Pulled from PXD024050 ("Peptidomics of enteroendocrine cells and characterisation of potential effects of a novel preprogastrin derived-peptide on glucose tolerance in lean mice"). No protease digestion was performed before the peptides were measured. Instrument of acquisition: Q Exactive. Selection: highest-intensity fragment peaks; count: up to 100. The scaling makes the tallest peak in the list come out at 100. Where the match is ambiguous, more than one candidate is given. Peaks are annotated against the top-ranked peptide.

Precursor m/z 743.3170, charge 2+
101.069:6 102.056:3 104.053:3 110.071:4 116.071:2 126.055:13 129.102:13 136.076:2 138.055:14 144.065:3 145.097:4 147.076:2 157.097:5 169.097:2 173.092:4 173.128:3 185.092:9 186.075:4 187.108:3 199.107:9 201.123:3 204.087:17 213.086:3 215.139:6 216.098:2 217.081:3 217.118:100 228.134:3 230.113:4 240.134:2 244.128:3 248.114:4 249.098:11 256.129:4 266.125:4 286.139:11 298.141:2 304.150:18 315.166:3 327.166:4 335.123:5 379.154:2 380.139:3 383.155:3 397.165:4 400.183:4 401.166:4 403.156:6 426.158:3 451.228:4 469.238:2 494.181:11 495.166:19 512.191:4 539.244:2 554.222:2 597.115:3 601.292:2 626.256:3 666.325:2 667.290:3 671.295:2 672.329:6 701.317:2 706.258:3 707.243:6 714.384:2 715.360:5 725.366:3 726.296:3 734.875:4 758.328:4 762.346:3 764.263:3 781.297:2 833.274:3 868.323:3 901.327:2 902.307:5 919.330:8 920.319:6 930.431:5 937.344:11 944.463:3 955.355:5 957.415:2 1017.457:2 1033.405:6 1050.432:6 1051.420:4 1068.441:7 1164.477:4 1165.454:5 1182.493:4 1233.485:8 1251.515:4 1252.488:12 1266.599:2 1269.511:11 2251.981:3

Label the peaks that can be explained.
101.069 a1+ | 102.056 y1-H2O+ | 104.053 M immonium | 110.071 H immonium | 157.097 internal SP-CO | 173.128 internal SI-CO | 185.092 internal SP | 199.107 y2-H2O+ | 201.123 internal SI | 213.086 internal DP | 217.118 y2+ | 228.134 internal IN | 248.114 b2-H2O+ | 249.098 b2-NH3+ | 266.125 b2+ | 286.139 y3-H2O+ | 304.150 y3+ | 315.166 internal SIN | 379.154 b3-H2O+ | 380.139 b3-NH3+ | 397.165 b3+ | 400.183 y4-H2O+ | 401.166 y4-NH3+ | 494.181 b4-H2O+ | 495.166 b4-NH3+ | 512.191 b4+ | 626.256 b12-H2O++ | 706.258 b6-H2O+ | 707.243 b6-NH3+ | 764.263 b7-NH3+ | 781.297 b7+ | 868.323 b8+ | 937.344 b9-H2O+ | 955.355 b9+ | 957.415 y10-NH3+ | 1050.432 b10-H2O+ | 1051.420 b10-NH3+ | 1068.441 b10+ | 1164.477 b11-H2O+ | 1165.454 b11-NH3+ | 1182.493 b11+ | 1251.515 b12-H2O+ | 1252.488 b12-NH3+ | 1269.511 b12+

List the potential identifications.
QHMDPDGSSINSPT
Match confidence: confident, 99%

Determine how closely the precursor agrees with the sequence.
A theoretical m/z of 743.3174 puts the error at -0.5 ppm.

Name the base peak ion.
The identity of the m/z 217.118 peak is y2+: the last 2 residues (PT), charge 1+.

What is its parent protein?
Ribonuclease pancreatic (Rnase1, P00683), residues 36 to 49.